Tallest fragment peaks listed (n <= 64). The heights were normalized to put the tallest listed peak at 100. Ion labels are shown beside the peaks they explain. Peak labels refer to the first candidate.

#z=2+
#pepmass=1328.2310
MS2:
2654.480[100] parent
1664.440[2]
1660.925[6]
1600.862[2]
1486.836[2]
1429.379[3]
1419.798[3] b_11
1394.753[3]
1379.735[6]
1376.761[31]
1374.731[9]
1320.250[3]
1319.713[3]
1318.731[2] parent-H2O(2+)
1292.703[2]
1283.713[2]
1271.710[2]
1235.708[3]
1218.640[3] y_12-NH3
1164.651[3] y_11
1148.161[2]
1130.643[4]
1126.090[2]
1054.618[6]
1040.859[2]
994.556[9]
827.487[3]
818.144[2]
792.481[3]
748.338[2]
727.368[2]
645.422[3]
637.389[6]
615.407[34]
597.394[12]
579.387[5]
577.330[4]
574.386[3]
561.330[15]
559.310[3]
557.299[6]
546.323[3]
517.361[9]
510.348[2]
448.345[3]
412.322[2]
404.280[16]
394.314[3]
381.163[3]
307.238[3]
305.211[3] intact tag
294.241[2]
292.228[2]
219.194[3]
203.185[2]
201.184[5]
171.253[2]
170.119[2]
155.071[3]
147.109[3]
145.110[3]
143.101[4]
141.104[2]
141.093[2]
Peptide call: (+304.21)-ASMAAVLTWALALLSAFSATQAR isolated at M+1 (60%)
Precursor neutral mass: 2654.447 Da (M+1 peak)

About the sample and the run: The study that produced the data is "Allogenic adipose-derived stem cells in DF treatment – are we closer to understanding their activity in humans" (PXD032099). Species sampled: Homo sapiens. The sample: material: wound scraping; clinical group: neuropathic diabetic foot ulcer. The peptides result from digestion with trypsin. The data come from Q Exactive. Fragment peaks have been charge-reduced to 1+ wherever their charge could be determined.